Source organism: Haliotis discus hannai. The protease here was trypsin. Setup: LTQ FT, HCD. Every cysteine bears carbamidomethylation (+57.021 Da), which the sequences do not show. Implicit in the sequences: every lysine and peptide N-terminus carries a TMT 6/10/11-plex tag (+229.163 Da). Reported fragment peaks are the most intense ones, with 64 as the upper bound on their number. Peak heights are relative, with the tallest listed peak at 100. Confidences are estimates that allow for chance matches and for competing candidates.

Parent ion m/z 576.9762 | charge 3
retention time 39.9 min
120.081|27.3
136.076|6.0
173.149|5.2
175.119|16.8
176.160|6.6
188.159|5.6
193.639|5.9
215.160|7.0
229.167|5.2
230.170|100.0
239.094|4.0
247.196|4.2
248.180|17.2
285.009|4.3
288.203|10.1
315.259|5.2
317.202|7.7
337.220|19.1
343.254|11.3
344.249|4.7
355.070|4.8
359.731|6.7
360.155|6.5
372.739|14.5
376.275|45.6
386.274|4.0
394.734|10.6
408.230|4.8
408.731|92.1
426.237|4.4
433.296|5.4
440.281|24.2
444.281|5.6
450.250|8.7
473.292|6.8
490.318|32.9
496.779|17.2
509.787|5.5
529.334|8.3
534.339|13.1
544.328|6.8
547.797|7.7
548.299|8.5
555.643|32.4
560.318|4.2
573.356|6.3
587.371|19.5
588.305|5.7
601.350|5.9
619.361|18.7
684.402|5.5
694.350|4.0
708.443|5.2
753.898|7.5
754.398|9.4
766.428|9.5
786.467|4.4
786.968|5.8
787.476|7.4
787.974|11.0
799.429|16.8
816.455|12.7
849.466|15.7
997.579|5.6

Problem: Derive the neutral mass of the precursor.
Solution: Multiplying (m/z − 1.00728) by 3 gives a neutral mass of 1727.907 Da.

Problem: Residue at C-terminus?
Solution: Lysine (K)

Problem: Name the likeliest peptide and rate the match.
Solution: RAPFDM(ox)FENK
Estimated probability: 99%
Other candidates: -

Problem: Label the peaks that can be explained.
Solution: [(376.275, "y1"), (490.318, "y2"), (619.361, "y3"), (766.428, "y4"), (386.274, "b1"), (193.639, "b1++"), (816.455, "b5"), (408.731, "b5++"), (473.292, "y2-NH3"), (601.350, "y3-H2O"), (849.466, "y5-CH4SO"), (440.281, "b2-NH3"), (684.402, "b4-NH3"), (799.429, "b5-NH3"), (555.643, "precursor-CH4SO+++"), (360.155, "PFD internal"), (120.081, "imm F"), (230.170, "whole tag")]

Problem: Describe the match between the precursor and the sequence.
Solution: Compared with the calculated m/z (576.9763), the error amounts to -0.2 ppm.

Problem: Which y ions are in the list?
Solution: y1, y2, y3 and y4.

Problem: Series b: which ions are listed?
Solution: b1 and b5.

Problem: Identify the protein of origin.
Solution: Heat shock protein 90 (D0V3X9), residues 341 to 350.